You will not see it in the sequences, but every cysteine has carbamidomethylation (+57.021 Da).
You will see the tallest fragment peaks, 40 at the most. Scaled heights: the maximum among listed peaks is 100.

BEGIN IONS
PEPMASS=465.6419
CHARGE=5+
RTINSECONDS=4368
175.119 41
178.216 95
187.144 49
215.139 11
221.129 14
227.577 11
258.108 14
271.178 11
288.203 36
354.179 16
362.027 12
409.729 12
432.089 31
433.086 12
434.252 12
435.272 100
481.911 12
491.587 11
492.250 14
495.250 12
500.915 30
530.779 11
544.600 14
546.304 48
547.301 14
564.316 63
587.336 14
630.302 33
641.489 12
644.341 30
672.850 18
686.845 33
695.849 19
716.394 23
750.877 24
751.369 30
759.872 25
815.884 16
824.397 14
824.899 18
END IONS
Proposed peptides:
1. EK(gg)IDFQHAHGLQELEFIR (0.90)
Modifications: a diglycine remnant of ubiquitin on K2
Elemental formula: C104H158N30O31
Error: +0.9 ppm
Bond coverage: 7 of 17
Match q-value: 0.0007
Protein match: E3 SUMO-protein ligase ZNF451 (ZNF451, Q9Y4E5)
Observed mass: 2323.173 Da
Order not fixed by the main ion series: E1-L11
Peak assignments:
175.119: y1
288.203: y2
435.272: y3
564.316: y4
695.849: b11 2+
759.872: b12 2+
824.397: b13 2+
271.178: y2-NH3
546.304: y4-H2O
354.179: b2-H2O
630.302: b10-H2O 2+
686.845: b11-H2O 2+
750.877: b12-H2O 2+
751.369: b12-NH3 2+
815.884: b13-NH3 2+
258.108: internal QE
824.899: b13 2+ isotope

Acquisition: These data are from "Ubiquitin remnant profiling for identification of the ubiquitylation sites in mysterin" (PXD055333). Source species: Homo sapiens. Sample conditions: strain: HEK293T; material: cells; extract: K-ε-GG ubiquitin remnant peptide enrichment. Digested with trypsin. For these measurements the instrument was Orbitrap Fusion Lumos and fragmentation was done by HCD.